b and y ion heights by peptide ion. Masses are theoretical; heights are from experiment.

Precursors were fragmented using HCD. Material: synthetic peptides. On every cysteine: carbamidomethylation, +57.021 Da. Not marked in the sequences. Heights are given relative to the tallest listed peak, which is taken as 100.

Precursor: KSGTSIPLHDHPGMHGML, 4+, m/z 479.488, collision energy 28
671.313   100 y12^2+
461.235   52 b5
551.604   50 b16^3+
447.878   45 y12^3+
371.672   29 y7^2+
574.320   27 b6
566.245   25 y10^2+
443.230   24 b13^3+
132.102   16 y1
622.787   13 y11^2+
742.337   13 y7
587.304   10 b11^2+
532.596   7 b15^3+
595.284   6 b17^3+
457.223   5 y4
263.142   4 y2
729.862   4 b14^2+
645.285   3 y6
771.371   3 y14^2+
994.423   3 y9
320.164   2 y3
336.190   2 b7^2+
374.203   2 b4
391.872   2 b11^3+
440.202   2 y8^2+
518.775   2 b10^2+
596.284   2 y17^3+
784.456   2 b8
826.902   2 b16^2+
879.396   2 y8
377.832   1 y10^3+

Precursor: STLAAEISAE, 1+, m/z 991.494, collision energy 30
573.288   100 b6
373.208   73 b4
444.245   66 b5
302.171   45 b3
306.130   21 y3
686.372   17 b7
219.098   15 y2
148.060   13 y1
189.087   9 b2

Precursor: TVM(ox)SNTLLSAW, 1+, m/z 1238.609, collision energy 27
763.365   100 b7
650.281   92 b6
876.450   76 b8
348.159   43 b3
963.482   35 b9
549.234   33 b5
1034.519   24 b10
435.191   18 b4
476.250   10 y4
589.334   10 y5
690.382   10 y6
1038.492   10 y9
205.097   6 y1
363.166   6 y3
276.134   4 y2
891.457   4 y8

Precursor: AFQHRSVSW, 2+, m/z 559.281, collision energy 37
771.390   100 y6
899.448   76 y7
205.097   67 y1
292.129   46 y2
634.331   33 y5
364.185   28 b6^2+
219.113   22 b2
727.363   19 b6
640.331   17 b5
320.669   14 b5^2+
826.432   14 b7
457.236   12 b8^2+
913.464   12 b8
386.198   10 y6^2+
413.720   9 b7^2+
523.762   7 y8^2+
1046.517   7 y8
347.171   5 b3

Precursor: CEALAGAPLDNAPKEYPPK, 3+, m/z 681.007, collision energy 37
361.118   100 b3
341.218   74 y3
290.081   70 b2
684.862   38 y12^2+
858.472   31 y7
244.166   30 y2
1368.716   16 y12
504.282   15 y4
1158.579   14 y10
1043.552   11 y9
929.509   8 y8
636.335   7 y11^2+
147.113   6 y1
1271.663   6 y11
579.793   5 y10^2+
474.202   4 b4
522.280   3 y9^2+
761.419   3 y6
784.409   3 y15^2+
429.740   2 y7^2+
633.324   2 y5
673.297   2 b7
720.380   2 y13^2+
748.891   1 y14^2+

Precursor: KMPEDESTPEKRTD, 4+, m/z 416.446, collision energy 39
373.196   100 y6^2+
745.384   80 y6
519.289   62 y4
648.331   48 y5
391.194   18 y3
260.143   15 b2
423.719   12 y7^2+
357.195   11 b3
601.265   7 b5
933.464   5 y8
134.045   4 y1
235.092   3 y2
467.235   3 y8^2+
589.270   3 y10^2+
846.432   3 y7